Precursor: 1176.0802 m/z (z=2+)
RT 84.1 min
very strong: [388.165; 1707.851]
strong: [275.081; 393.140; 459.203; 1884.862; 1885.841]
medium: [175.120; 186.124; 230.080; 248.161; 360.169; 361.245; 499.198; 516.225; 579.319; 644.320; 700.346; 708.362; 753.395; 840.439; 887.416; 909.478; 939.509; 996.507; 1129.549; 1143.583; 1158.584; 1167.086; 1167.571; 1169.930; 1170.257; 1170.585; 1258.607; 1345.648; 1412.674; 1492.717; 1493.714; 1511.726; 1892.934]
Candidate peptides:
1) C(cam)NLAGKPVVC(cam)ATQMLESMITK [99%]
Calculated mass: 2350.1517 Da
Backbone bonds with an ion: 13 of 20
Source protein: Pyruvate kinase PKLR (Pklr, P53657)
Location: 360-380
Observed mass: 2350.146 Da
Annotation:
y2 248.161
y3 361.245
y5 579.319
y6 708.362
y13 1511.726
y15 1707.851
b2 275.081
b3 388.165
b4 459.203
b5 516.225
b6 644.320
b8 840.439
b9 939.509
b11 1170.585
b13++ 700.346
y13-H2O 1493.714
y16-H2O++ 909.478
b5-NH3 499.198
a3 360.169
prec-H2O++ 1167.086
prec-NH3++ 1167.571
internal GK 186.124

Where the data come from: Source organism: Mus musculus. The digesting enzyme was trypsin. Note that fragmentation was by HCD.